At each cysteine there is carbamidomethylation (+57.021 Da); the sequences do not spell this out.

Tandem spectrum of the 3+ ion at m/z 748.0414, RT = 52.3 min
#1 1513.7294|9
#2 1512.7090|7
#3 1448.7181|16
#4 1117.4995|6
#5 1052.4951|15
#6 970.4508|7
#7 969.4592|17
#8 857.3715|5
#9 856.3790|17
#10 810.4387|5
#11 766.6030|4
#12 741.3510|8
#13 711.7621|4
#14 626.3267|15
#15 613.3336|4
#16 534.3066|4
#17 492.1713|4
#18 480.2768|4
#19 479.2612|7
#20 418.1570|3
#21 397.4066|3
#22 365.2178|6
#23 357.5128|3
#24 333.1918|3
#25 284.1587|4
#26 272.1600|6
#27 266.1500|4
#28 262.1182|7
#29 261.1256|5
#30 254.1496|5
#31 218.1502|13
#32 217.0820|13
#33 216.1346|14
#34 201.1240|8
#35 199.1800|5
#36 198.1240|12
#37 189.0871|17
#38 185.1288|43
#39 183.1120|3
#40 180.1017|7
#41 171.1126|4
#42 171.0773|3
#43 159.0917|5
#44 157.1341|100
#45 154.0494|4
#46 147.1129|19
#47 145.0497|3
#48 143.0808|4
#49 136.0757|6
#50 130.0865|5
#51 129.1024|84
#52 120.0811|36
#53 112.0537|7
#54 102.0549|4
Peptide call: ALSEGGSKPSVIM(+15.99)IDDFNFAK
ID confidence: 99%
Mods: oxidation on M13; Calculated mass: 2241.0987 Da; Mass error: +1.6 ppm; Intensity explained: 76%; Bonds covered: 10 of 20; Measured neutral mass: 2241.102 Da; Residues the ladder does not order: A1-L2, E4-M13
Annotated peaks:
a2	157.1341
y1-H2O	129.1024
b2	185.1288
F immonium	120.0811
y1	147.1129
int SE-CO	189.0871
y8	969.4592
y7	856.3790
y5	626.3267
int SK	216.1346
int SE	217.0820
y2	218.1502
int SK-H2O	198.1240
y6	741.3510
y2-NH3	201.1240
int FN	262.1182
y4	479.2612
b3	272.1600
y3	365.2178
y1-NH3	130.0865
int IM(+15.99)	261.1256
b3-H2O	254.1496
E immonium	102.0549
int PSV-H2O	266.1500
int PSV	284.1587
int DDFN	492.1713
y3 2+	183.1120

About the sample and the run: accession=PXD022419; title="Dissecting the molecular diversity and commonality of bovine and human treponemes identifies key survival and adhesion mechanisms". Sample details: organism: Treponema pedis; material: cell pellet. The proteins were cleaved with trypsin. Analysis was carried out on Q Exactive.